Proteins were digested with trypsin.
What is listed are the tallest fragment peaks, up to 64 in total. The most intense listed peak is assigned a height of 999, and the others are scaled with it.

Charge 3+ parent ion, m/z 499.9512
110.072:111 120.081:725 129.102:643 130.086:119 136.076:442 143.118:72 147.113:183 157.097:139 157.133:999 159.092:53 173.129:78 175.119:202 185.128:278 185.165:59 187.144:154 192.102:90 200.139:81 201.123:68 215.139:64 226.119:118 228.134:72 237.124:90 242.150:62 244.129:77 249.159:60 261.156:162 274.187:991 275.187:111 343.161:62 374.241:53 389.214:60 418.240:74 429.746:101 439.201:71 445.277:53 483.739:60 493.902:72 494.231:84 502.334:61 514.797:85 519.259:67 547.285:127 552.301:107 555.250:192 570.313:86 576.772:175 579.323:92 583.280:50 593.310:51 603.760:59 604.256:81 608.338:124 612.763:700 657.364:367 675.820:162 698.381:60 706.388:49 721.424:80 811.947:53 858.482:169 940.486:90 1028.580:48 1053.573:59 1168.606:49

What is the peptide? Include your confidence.
- ALGVEGIHLYALNK	confident, 99%

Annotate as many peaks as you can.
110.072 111 H immonium
120.081 725 ?
129.102 643 y1-H2O
130.086 119 y1-NH3
136.076 442 Y immonium
143.118 72 ?
147.113 183 y1
157.097 139 ?
157.133 999 a2
159.092 53 ?
173.129 78 ?
175.119 202 ?
185.128 278 b2
185.165 59 ?
187.144 154 ?
192.102 90 ?
200.139 81 ?
201.123 68 ?
215.139 64 ?
226.119 118 ?
228.134 72 ?
237.124 90 ?
242.150 62 b3
244.129 77 y2-NH3
249.159 60 ?
261.156 162 y2
274.187 991 ?
275.187 111 ?
343.161 62 int. GVEG
374.241 53 y3
389.214 60 b8(2+)
418.240 74 ?
429.746 101 y7(2+)
439.201 71 ?
445.277 53 y4
483.739 60 ?
493.902 72 ?
494.231 84 ?
502.334 61 ?
514.797 85 y9(2+)
519.259 67 ?
547.285 127 ?
552.301 107 ?
555.250 192 ?
570.313 86 y10-H2O(2+)
576.772 175 ?
579.323 92 y10(2+)
583.280 50 ?
593.310 51 ?
603.760 59 ?
604.256 81 ?
608.338 124 y5
612.763 700 ?
657.364 367 y12(2+)
675.820 162 ?
698.381 60 ?
706.388 49 ?
721.424 80 y6
811.947 53 ?
858.482 169 y7
940.486 90 ?
1028.580 48 y9
1053.573 59 b10
1168.606 49 ?